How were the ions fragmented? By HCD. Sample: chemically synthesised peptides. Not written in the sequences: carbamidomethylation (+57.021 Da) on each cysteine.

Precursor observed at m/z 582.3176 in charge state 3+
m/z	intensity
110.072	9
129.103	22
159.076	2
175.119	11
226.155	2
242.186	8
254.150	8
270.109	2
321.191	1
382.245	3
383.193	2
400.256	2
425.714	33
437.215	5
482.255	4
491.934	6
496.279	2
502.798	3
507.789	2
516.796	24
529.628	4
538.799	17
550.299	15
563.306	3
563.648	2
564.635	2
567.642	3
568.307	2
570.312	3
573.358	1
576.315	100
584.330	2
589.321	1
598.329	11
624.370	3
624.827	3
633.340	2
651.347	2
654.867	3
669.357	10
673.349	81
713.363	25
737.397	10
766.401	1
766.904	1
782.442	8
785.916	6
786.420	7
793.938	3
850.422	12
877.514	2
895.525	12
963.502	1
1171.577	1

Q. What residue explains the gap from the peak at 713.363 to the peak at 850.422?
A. The spacing comes out at 137.059. That corresponds to histidine (H), residue mass 137.059.

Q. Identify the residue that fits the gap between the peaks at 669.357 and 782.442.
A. For a gap of 113.085, the match is leucine or isoleucine (L/I), with residue mass 113.084.

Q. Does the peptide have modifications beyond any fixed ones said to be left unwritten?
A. No.

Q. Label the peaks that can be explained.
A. 175.119: y1 +R | 437.215: y3 +FD | 550.299: y4 +I | 713.363: y5 +Y | 850.422: y6 +H | 425.714: y6^2+ | 963.502: y7 +I | 482.255: y7^2+ | 538.799: y8^2+ +I | 624.827: y10^2+ +GD | 673.349: y11^2+ +P | 737.397: y12^2+ +K | 491.934: y12^3+ | 793.938: y13^2+ +L | 529.628: y13^3+ | 159.076: b2 +GT | 400.256: b4 +LK | 669.357: b7 +PGD | 782.442: b8 +I | 895.525: b9 +I | 516.796: b10^2+ +H | 598.329: b11^2+ +Y | 654.867: b12^2+ +I | 785.916: b14^2+ +FD | 254.150: b3-H2O | 382.245: b4-H2O | 651.347: b7-H2O | 877.514: b9-H2O | 507.789: b10-H2O^2+ | 589.321: b11-H2O^2+ | 576.315: precursor-H2O^3+ | 226.155: internal KP | 242.186: internal LK | 270.109: internal PGD | 383.193: internal PGDI | 496.279: internal PGDII | 633.340: internal PGDIIH | 110.072: imm H | 786.420: b14^2+ isotope

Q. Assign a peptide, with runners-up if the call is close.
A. GTLKPGDIIHYIFDR, 99%